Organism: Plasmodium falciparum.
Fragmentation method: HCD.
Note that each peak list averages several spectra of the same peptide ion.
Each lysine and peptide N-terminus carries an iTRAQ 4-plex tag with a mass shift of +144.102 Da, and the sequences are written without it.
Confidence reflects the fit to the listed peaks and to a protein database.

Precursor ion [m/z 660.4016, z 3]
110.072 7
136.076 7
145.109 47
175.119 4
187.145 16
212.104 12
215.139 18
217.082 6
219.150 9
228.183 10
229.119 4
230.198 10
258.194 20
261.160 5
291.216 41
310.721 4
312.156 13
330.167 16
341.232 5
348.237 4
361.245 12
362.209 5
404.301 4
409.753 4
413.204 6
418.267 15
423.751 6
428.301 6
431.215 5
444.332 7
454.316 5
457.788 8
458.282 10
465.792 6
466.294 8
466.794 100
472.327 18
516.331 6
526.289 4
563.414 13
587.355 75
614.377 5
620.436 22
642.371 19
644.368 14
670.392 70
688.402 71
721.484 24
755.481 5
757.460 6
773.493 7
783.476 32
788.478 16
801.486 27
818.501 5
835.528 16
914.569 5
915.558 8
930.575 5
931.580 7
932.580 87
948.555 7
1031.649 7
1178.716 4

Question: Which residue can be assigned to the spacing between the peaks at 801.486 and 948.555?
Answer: For a gap of 147.069, the match is phenylalanine (F), with residue mass 147.068.

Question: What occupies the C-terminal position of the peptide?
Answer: K (lysine).

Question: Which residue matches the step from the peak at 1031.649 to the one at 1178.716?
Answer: Measured gap 147.067 versus residue mass 147.068: a match to phenylalanine (F).

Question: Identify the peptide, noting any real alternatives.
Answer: LTLDTIFVPNTGKK (prob. 0.99)

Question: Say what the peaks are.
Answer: 466.794 y6 2+, 932.580 y6, 587.355 b4, 688.402 b5, 670.392 b5-H2O, 145.109 intact tag, 291.216 y1, 783.476 b6-H2O, 801.486 b6, 721.484 y4, 620.436 y3, 258.194 b1, 642.371 int(PNTGK), 472.327 b3, 215.139 int(TL), 187.145 int(TL-CO), 835.528 y5, 330.167 int(TLD), 418.267 y5 2+, 312.156 int(TLD-H2O), 563.414 y2, 361.245 y4 2+, 212.104 int(PN), 230.198 a1, 458.282 y6-NH3 2+, 915.558 y6-NH3, 457.788 y6-H2O 2+, 444.332 a3, 948.555 b7, 773.493 a6, 1031.649 y7, 217.082 int(DT), 516.331 y7 2+, 914.569 y6-H2O, 818.501 y5-NH3, 341.232 b2-H2O, 431.215 int(TLDT), 261.160 int(IF), 362.209 int(TIF), 454.316 b3-H2O, 1178.716 y8, 409.753 y5-NH3 2+, 229.119 int(LD), 310.721 y3 2+

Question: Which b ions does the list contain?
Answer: b1, b3, b4, b5, b6 and b7.

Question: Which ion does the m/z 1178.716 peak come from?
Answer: At m/z 1178.716: y8, corresponding to the last 8 residues (FVPNTGKK), charge 1+.

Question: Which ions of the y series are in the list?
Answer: y1, y2, y3, y4, y5, y6, y7 and y8.